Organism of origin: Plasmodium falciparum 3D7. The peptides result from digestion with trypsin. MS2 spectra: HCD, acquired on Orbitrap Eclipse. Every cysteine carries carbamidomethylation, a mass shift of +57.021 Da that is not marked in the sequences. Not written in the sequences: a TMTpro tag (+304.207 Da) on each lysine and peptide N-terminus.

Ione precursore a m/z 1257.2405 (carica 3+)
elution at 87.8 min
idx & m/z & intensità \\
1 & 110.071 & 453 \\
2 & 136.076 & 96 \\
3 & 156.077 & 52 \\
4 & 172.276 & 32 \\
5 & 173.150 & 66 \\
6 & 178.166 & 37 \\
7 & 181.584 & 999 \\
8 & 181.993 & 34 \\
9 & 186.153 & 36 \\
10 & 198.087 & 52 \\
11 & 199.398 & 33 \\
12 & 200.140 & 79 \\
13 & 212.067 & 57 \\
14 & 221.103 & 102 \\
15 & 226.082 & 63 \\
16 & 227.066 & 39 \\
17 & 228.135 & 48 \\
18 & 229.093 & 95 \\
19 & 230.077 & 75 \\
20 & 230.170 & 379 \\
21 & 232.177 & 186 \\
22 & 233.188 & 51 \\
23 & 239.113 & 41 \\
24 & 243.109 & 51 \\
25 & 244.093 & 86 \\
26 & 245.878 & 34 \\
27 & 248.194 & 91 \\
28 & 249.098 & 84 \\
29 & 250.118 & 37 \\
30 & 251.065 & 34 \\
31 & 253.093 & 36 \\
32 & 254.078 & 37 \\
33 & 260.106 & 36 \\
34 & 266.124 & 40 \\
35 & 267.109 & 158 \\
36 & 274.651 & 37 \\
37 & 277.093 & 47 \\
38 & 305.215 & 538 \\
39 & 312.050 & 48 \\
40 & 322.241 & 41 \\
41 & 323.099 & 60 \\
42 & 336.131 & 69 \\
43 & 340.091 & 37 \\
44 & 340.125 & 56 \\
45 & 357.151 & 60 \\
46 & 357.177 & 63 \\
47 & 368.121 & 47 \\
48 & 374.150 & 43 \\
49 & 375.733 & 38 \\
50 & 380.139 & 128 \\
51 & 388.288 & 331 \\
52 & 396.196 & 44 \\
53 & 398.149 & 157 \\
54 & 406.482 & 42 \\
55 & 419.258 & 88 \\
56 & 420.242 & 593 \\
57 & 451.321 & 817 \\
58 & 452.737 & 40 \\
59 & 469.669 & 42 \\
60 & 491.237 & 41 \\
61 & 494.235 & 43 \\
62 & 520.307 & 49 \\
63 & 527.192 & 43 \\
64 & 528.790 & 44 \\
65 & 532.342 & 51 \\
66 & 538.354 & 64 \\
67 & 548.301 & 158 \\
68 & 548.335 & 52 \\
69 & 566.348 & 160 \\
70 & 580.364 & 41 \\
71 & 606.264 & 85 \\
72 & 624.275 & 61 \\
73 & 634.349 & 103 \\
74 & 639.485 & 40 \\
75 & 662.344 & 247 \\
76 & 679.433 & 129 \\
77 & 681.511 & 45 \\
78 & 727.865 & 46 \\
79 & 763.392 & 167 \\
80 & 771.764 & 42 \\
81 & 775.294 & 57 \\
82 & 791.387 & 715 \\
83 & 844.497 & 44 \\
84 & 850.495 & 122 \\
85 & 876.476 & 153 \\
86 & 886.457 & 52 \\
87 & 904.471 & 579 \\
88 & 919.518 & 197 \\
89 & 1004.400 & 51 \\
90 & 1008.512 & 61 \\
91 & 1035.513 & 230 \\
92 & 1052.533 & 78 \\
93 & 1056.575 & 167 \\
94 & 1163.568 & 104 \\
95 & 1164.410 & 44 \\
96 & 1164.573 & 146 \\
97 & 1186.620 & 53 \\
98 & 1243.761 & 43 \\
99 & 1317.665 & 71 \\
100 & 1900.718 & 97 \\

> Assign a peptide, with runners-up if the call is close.
DQNELMQNNQDLDNIEHMEHS[+79.9663]GNIDK
Estimated confidence: 99%

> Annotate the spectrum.
451.321 is y1 | 566.348 is y2 | 679.433 is y3 | 850.495 is y5 | 420.242 is b1 | 548.301 is b2 | 662.344 is b3 | 791.387 is b4 | 904.471 is b5 | 1035.513 is b6 | 1163.568 is b7 | 548.335 is y2-H2O | 919.518 is y6-H3PO4 | 1056.575 is y7-H3PO4 | 528.790 is y7-H3PO4 2+ | 886.457 is b5-H2O | 520.307 is a2 | 634.349 is a3 | 763.392 is a4 | 876.476 is a5 | 200.140 is internal-NI-CO | 226.082 is internal-NE-H2O | 228.135 is internal-NI | 229.093 is internal-NN | 230.077 is internal-DN | 239.113 is internal-EH-CO | 243.109 is internal-QN | 244.093 is internal-NE | 249.098 is internal-EH-H2O | 260.106 is internal-MQ | 267.109 is internal-EH | 357.151 is internal-QNN | 357.177 is internal-NEL | 374.150 is internal-MQN | 380.139 is internal-EHM-H2O | 398.149 is internal-EHM | 494.235 is internal-NIEH | 527.192 is internal-EHME | 110.071 is Imm-H | 305.215 is tag ion | 1164.573 is b7 iso1

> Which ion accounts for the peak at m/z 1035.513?
For m/z 1035.513, the assignment is b6: the first 6 residues (DQNELM), charge 1+.

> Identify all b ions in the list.
b1, b2, b3, b4, b5, b6 and b7.

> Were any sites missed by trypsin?
None.